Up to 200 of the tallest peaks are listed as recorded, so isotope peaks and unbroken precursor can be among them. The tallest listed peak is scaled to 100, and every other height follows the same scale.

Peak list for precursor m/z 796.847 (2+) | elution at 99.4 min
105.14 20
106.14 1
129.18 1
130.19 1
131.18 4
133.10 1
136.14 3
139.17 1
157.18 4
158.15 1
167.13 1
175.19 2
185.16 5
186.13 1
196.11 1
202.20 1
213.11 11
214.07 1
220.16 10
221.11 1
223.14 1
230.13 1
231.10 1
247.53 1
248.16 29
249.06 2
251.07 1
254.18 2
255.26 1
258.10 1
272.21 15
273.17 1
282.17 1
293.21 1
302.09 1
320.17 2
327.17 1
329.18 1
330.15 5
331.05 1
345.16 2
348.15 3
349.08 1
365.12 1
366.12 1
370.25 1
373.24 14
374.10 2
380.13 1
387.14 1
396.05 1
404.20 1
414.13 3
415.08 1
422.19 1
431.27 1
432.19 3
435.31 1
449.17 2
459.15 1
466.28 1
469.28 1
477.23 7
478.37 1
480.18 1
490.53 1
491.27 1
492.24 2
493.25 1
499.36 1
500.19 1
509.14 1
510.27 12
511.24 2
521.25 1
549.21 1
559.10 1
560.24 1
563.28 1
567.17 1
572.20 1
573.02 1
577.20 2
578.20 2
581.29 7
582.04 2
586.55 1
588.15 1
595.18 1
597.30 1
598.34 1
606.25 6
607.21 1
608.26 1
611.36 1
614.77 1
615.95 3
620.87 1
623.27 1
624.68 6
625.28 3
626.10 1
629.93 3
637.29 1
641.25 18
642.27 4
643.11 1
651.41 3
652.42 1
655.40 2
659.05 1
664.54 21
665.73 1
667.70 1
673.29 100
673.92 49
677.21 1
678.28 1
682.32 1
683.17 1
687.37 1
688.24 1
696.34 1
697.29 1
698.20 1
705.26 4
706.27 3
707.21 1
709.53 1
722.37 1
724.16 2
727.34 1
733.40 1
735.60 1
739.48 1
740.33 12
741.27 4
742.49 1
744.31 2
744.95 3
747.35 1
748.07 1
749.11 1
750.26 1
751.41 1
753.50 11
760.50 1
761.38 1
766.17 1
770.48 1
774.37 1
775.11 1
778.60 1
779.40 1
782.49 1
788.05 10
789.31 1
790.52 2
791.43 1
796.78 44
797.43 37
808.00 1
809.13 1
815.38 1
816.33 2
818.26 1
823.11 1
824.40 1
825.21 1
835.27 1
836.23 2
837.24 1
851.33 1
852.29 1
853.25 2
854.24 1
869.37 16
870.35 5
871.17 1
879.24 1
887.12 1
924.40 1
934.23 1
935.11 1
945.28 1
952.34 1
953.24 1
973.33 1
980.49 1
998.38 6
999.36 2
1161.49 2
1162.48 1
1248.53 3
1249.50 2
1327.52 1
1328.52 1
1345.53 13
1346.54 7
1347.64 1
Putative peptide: SC[Carbamidomethyl]PSYEEVMHTPR
How sure: almost certain, 99%
Modifications: carbamidomethylation on C2; Molecular formula: C66H101N19O23S2; Theoretical neutral mass: 1591.6759 Da; Bonds covered: 12 of 12; Protein: Ankyrin repeat domain-containing protein 11 (Ankrd11, E9Q4F7); Location: 1695-1707; Taxon: Mus musculus; Cleavage: one end was not made by the enzyme; Order not fixed by the main ion series: none
Assignments: Imm-Y = 136.14, y1-H2O = 157.18, y1 = 175.19, a2 = 220.16, b2 = 248.16, y2-H2O = 254.18, y2 = 272.21, b3 = 345.16, y3 = 373.24, y3 isotope = 374.10, b4-H2O = 414.13, b4-H2O isotope = 415.08, b4 = 432.19, y4 = 510.27, y4 isotope = 511.24, b5-H2O = 577.20, y9++ = 581.29, y10++ = 624.68, y5 = 641.25, y5 isotope = 642.27, y11-H2O++ = 664.54, y11++ = 673.29, y6 = 740.33, y6 isotope = 741.27, y12++ = 753.50, p-H2O++ = 788.05, b7-NH3 = 836.23, b7-NH3 isotope = 837.24, b7 = 853.25, b7 isotope = 854.24, y7 = 869.37, y7 isotope = 870.35, y8 = 998.38, y8 isotope = 999.36, y9 = 1161.49, y9 isotope = 1162.48, y10 = 1248.53, y10 isotope = 1249.50, y11 = 1345.53, y11 isotope = 1346.54

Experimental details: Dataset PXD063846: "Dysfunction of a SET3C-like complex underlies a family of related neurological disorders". Origin (species): Mus musculus. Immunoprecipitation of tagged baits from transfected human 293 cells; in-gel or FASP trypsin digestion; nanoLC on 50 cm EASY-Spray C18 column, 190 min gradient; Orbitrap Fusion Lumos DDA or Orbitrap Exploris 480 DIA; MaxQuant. Experimental condition: material: cells; treatment: bait: wild-type EGFP-ANKRD11. The sample was digested using trypsin. Fragmentation mode: HCD. Expect fragment mass errors of up to 0.5 m/z.